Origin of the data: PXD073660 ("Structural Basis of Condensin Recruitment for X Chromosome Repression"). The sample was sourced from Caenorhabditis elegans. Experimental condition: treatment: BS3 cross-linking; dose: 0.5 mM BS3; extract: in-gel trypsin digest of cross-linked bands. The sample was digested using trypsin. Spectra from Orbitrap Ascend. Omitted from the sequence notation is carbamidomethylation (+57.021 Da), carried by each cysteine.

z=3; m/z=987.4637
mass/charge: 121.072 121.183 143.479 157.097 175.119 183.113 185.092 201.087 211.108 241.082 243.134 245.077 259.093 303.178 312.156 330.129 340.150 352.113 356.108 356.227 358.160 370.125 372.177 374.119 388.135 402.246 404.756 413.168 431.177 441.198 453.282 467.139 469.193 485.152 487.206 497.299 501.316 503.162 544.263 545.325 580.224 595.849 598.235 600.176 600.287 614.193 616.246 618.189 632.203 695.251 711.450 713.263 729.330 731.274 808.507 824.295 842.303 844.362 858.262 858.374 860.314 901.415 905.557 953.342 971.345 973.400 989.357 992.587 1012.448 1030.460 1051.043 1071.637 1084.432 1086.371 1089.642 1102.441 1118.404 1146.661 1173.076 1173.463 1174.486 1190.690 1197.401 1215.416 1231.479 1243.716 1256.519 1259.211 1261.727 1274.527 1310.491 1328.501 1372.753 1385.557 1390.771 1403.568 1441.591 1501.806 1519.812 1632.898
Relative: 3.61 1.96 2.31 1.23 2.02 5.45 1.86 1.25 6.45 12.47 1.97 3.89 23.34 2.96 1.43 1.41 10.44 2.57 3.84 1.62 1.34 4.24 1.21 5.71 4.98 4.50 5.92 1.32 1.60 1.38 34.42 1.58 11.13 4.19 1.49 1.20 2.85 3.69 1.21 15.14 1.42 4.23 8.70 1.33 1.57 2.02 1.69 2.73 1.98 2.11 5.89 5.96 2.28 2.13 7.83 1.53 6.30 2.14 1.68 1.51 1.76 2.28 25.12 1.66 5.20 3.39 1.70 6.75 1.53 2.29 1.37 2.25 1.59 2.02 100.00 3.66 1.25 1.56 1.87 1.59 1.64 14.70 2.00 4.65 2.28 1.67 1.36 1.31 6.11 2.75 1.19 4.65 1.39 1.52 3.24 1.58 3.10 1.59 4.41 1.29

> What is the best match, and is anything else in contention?
1) [Gln->pyro-Glu]-QVEEEDEEDELIEEATPSPPPIVVQR	almost certain, 99%

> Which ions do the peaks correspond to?
157.097 is int(PS-CO) | 175.119 is y1 | 183.113 is a2 | 185.092 is int(PS) | 201.087 is int(EA) | 211.108 is b2 | 241.082 is int(EE-H2O) | 243.134 is int(EL) | 245.077 is int(ED) | 259.093 is int(EE) | 303.178 is y2 | 312.156 is a3 | 330.129 is int(EEA) | 340.150 is b3 | 356.108 is int(EED-H2O) | 356.227 is y6²⁺ | 358.160 is int(VEE) | 370.125 is int(EEE-H2O) | 372.177 is int(IEE) | 374.119 is int(EED) | 388.135 is int(EEE) | 402.246 is y3 | 404.756 is y7²⁺ | 431.177 is int(EEAT) | 441.198 is a4 | 453.282 is y8²⁺ | 469.193 is b4 | 487.206 is int(VEEE) | 501.316 is y4 | 503.162 is int(EEED) | 545.325 is y10²⁺ | 580.224 is b5-H2O | 595.849 is y11²⁺ | 598.235 is b5 | 695.251 is b6-H2O | 711.450 is y6 | 713.263 is b6 | 808.507 is y7 | 824.295 is b7-H2O | 842.303 is b7 | 905.557 is y8 | 953.342 is b8-H2O | 971.345 is b8 | 992.587 is y9 | 1051.043 is y19-H2O²⁺ | 1071.637 is y10-H2O | 1086.371 is b9 | 1089.642 is y10 | 1173.076 is y21-H2O²⁺ | 1190.690 is y11 | 1197.401 is b10-H2O | 1215.416 is b10 | 1243.716 is y12-H2O | 1261.727 is y12 | 1310.491 is b11-H2O | 1328.501 is b11 | 1372.753 is y13-H2O | 1390.771 is y13 | 1441.591 is b12 | 1501.806 is y14-H2O | 1519.812 is y14 | 1632.898 is y15

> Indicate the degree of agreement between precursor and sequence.
Theory gives m/z 987.4680; the error is then -4.4 ppm.

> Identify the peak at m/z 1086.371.
Peak at m/z 1086.371, assigned b9: the first 9 residues (QVEEEDEED), charge 1+.

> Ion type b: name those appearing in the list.
b2, b3, b4, b5, b6, b7, b8, b9, b10, b11 and b12.